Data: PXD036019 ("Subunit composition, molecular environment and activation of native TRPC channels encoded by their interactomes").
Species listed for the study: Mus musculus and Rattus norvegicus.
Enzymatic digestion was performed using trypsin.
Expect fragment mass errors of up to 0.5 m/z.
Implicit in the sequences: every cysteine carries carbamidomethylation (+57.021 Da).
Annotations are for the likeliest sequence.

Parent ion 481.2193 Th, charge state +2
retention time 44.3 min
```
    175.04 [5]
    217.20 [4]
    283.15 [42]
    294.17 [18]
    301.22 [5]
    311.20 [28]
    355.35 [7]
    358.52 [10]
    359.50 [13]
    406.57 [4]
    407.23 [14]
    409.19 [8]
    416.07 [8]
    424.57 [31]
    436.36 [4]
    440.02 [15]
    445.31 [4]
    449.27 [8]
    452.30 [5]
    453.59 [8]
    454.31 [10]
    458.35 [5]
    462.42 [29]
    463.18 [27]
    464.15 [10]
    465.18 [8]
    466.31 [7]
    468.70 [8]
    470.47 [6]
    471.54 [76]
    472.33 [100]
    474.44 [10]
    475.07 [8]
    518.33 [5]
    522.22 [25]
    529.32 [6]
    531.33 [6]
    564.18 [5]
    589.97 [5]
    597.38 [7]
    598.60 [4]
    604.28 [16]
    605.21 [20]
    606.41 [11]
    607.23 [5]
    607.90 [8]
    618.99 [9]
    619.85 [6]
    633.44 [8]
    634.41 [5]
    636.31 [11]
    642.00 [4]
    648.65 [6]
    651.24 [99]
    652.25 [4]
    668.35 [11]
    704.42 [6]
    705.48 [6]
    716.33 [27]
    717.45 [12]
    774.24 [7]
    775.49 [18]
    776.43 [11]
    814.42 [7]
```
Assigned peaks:
y2 294.17
y3 409.19
y4 522.22
y5 651.24
y6 814.42
b2 311.20
b3 440.02
b5 668.35
a2 283.15
prec-H2O²⁺ 472.33
y5+i 652.25
Peptide: FYEIDM(+15.99)K (0.99)
PTMs: oxidation on M6
Calculated monoisotopic mass: 960.4263 Da
Share of listed intensity explained: 39%
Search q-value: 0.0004
Measured neutral mass: 960.424 Da